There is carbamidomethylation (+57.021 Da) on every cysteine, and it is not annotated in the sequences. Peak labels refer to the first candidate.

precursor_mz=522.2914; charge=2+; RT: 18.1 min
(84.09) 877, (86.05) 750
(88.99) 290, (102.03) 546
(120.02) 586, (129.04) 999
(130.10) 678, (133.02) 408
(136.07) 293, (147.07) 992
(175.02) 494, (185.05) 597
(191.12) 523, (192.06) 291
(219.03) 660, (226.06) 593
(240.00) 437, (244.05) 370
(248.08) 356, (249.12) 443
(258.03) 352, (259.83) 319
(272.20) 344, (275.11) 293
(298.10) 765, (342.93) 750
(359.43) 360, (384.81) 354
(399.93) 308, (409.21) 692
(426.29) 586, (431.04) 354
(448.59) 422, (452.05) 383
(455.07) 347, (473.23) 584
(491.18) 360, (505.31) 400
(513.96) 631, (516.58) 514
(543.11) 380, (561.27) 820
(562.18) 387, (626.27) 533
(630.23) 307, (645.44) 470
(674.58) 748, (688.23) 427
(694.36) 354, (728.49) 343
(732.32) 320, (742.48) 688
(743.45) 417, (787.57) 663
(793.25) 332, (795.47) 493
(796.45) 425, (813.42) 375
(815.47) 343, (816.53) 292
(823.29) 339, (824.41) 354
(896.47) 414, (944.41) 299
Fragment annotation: imm L/I = 86.05, y1 = 147.07, y2 = 244.05, y5 2+ = 272.20, y5 = 543.11, y6 = 630.23
Proposed sequence: KLTASPSDPK, 90%
Mods: none
Precursor error: +2.3 ppm
Bonds covered: 4 of 9
From protein: Putative Polycomb group protein ASXL2 (ASXL2, Q76L83)
Neutral mass: 1042.568 Da

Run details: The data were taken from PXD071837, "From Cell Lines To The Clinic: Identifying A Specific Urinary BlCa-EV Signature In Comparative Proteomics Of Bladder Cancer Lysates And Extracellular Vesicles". The sample is from Homo sapiens. Digestion of the proteins employed trypsin. MS instrument: Orbitrap Eclipse | fragmentation: HCD. Expect fragment mass errors of up to 0.5 m/z.